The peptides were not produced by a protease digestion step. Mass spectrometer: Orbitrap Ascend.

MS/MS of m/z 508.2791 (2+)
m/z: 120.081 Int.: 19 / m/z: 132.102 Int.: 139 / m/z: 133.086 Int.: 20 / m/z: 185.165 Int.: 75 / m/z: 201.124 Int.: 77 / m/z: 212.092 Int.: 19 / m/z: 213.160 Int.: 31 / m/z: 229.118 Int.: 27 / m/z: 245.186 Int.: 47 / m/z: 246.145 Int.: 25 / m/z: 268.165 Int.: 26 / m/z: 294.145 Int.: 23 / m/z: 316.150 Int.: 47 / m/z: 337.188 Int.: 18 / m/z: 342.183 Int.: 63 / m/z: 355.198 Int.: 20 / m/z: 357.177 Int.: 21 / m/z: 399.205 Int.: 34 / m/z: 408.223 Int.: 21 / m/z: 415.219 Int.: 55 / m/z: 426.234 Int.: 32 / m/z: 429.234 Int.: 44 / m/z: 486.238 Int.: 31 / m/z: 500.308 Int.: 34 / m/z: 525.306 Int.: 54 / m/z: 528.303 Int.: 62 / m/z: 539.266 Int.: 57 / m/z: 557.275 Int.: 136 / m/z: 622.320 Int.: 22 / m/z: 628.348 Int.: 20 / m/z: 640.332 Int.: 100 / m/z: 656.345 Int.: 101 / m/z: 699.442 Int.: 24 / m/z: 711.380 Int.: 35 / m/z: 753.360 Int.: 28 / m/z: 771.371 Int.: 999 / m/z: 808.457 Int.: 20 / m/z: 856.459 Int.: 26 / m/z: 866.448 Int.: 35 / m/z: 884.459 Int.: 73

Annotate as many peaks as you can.
- 132.102: y_1 +L
- 245.186: y_2 +I
- 342.183: b_3 +MPL
- 399.205: b_4 +G
- 486.238: b_5 +S
- 557.275: b_6 +A
- 656.345: b_7 +V
- 771.371: b_8 +D
- 884.459: b_9 +I
- 539.266: b_6-H2O
- 753.360: b_8-H2O
- 866.448: b_9-H2O
- 628.348: a_7
- 856.459: a_9
- 201.124: int. DI-CO
- 229.118: int. DI
- 268.165: int. PLG
- 355.198: int. PLGS
- 426.234: int. PLGSA
- 525.306: int. PLGSAV

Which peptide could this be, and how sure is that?
MPLGSAVDIL, 98%

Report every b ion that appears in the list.
b3, b4, b5, b6, b7, b8 and b9.

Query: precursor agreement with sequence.
That is an error of +1.7 ppm, since the calculated m/z is 508.2783.

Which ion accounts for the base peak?
That's b_8 at m/z 771.371, in other words the first 8 residues (MPLGSAVD), charge 1+.